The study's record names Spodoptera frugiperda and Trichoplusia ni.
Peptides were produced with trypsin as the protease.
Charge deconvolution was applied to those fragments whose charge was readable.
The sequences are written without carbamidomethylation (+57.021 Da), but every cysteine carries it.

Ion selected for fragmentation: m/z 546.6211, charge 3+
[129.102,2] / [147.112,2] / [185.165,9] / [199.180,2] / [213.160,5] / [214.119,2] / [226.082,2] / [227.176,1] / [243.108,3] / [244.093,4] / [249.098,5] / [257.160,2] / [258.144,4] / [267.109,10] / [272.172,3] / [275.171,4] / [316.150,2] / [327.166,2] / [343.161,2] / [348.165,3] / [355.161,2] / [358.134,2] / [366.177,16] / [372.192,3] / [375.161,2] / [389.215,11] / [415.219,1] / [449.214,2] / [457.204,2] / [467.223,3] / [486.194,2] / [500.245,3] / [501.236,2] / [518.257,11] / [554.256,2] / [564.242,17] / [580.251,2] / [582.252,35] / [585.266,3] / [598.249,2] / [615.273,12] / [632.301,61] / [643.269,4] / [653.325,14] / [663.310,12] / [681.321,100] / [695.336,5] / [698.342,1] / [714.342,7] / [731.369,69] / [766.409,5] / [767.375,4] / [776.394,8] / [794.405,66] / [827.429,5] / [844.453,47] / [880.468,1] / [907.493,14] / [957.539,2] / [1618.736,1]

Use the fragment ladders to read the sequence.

From precursor m/z 546.6211 and charge 3+, the neutral mass comes to 1636.841 Da.

We read the y series from the C-terminus, starting from water plus a proton (19.018):
y1 147.112: +128.094 = K
y2 275.171: +128.059 = Q
y3 389.215: +114.044 = N
y4 518.257: +129.042 = E
y5 632.301: +114.044 = N
y6 731.369: +99.068 = V
y7 844.453: +113.084 = L/I
y8 957.539: +113.086 = L/I
How far from the last y ion to MH+? 680.31 = residues not identified by this step

The b ladder begins at 1.007 (a proton) and is read from the N-terminus:
b2 267.109: +266.102 = perhaps E + H (order unknown)
b3 366.177: +99.068 = V
b4 467.223: +101.046 = T
b5 582.252: +115.029 = D
b6 681.321: +99.069 = V
b7 794.405: +113.084 = L/I
b8 907.493: +113.088 = L/I

From these steps alone: [gap 266.102]VTDVLLVNENQK. I and L are not distinguished.

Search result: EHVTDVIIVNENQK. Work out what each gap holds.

266.102 Da is EH, whose residues add up to 266.102.
Calculated mass 1636.842 Da; observed 1636.841 Da.

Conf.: 99%
Fragment annotation:
681.321  b6
731.369  y6
794.405  b7
632.301  y5
844.453  y7
582.252  b5
564.242  b5-H2O
366.177  b3
907.493  b8
653.325  a6
663.310  b6-H2O
615.273  y5-NH3
518.257  y4
389.215  y3
267.109  b2
185.165  VI-CO internal
776.394  b7-H2O
714.342  y6-NH3
766.409  a7
213.160  VI internal
827.429  y7-NH3
249.098  b2-H2O
244.093  NE internal
258.144  y2-NH3
275.171  y2
500.245  y4-H2O
372.192  y3-NH3
243.108  NQ internal
467.223  b4
348.165  b3-H2O
358.134  NEN internal
129.102  y1-H2O
316.150  VTD internal
214.119  VN internal
257.160  y2-H2O
449.214  b4-H2O
486.194  NENQ internal
199.180  II-CO internal
457.204  VNEN internal
147.112  y1
501.236  y4-NH3
957.539  y8
343.161  VNE internal
226.082  NE-H2O internal
554.256  a5
415.219  VTDV internal
227.176  II internal